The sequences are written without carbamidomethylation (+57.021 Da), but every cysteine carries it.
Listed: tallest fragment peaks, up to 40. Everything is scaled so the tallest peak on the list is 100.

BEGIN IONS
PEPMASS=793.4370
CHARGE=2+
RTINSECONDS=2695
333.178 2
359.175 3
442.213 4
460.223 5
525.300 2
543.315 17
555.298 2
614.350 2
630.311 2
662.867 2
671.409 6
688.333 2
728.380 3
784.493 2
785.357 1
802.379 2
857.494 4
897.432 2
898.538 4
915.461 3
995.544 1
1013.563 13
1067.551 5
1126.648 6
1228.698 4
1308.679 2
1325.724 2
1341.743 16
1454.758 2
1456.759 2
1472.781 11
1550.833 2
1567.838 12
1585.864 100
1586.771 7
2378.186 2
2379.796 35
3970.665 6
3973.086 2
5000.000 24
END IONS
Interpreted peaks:
b(6)	630.311
y(8)	857.494
b(13)-NH3	1308.679
b(13)	1325.724
parent	1585.864
Best candidate: VKDTADVPMVLVGNK (tentative, 60%); MNLTVENFLVHLR (doubtful, 20%)
The evidence is split between these peptides.
Observed mass: 1584.859 Da

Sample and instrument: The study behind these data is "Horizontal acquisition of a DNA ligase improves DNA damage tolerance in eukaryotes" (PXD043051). Sampled organism(s): Adineta vaga. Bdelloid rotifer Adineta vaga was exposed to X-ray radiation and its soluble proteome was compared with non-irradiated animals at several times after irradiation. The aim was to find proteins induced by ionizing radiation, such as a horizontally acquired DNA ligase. Sample details: material: whole animal soluble protein extract. Proteins were cut into peptides with trypsin. The peptides were measured on timsTOF Pro.